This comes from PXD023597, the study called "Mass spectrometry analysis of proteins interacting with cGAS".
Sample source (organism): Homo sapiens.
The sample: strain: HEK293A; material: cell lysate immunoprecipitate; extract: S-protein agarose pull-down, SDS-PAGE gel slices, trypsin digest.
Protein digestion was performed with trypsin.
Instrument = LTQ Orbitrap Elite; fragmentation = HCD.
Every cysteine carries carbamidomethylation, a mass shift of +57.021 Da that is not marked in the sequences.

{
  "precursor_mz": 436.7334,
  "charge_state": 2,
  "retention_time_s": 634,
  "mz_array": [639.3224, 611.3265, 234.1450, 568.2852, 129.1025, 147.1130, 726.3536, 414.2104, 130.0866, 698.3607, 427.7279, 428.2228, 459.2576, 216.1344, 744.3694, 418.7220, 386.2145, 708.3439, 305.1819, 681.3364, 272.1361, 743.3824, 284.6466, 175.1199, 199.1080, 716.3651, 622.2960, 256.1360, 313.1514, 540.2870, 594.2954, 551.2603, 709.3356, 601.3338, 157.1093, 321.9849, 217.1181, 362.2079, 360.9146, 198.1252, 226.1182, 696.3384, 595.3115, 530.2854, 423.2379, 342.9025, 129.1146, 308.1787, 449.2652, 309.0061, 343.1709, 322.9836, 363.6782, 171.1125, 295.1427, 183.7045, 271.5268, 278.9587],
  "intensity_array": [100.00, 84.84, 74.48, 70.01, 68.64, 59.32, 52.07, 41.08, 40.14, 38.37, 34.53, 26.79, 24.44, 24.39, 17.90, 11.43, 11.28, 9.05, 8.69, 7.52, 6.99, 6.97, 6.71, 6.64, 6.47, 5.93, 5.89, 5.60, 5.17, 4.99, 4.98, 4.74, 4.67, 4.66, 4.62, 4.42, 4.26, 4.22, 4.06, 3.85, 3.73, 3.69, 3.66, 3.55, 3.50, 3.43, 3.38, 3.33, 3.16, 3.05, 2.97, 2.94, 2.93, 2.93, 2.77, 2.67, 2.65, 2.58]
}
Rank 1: RDAAPGASK
Posterior probability: 99%
Other candidates: none found
Molecular formula: C35H61N13O13; Calculated monoisotopic mass: 871.4512 Da; Precursor mass error: +1.2 ppm; Explained intensity: 87%; Backbone bonds with an ion: 8 of 8; Protein: Cyclic GMP-AMP synthase (CGAS, Q8N884); Organism: Homo sapiens; Residues the ladder does not order: none
Ions assigned: [(147.1130, "y1"), (234.1450, "y2"), (305.1819, "y3"), (362.2079, "y4"), (459.2576, "y5"), (601.3338, "y7"), (716.3651, "y8"), (272.1361, "b2"), (343.1709, "b3"), (414.2104, "b4"), (256.1360, "b5(2+)"), (568.2852, "b6"), (284.6466, "b6(2+)"), (639.3224, "b7"), (726.3536, "b8"), (363.6782, "b8(2+)"), (129.1025, "y1-H2O"), (130.0866, "y1-NH3"), (216.1344, "y2-H2O"), (217.1181, "y2-NH3"), (551.2603, "b6-NH3"), (622.2960, "b7-NH3"), (708.3439, "b8-H2O"), (709.3356, "b8-NH3"), (129.1146, "a1"), (386.2145, "a4"), (540.2870, "a6"), (611.3265, "a7"), (698.3607, "a8"), (427.7279, "prec-H2O(2+)"), (428.2228, "prec-NH3(2+)"), (226.1182, "internal-APG"), (313.1514, "internal-PGAS")]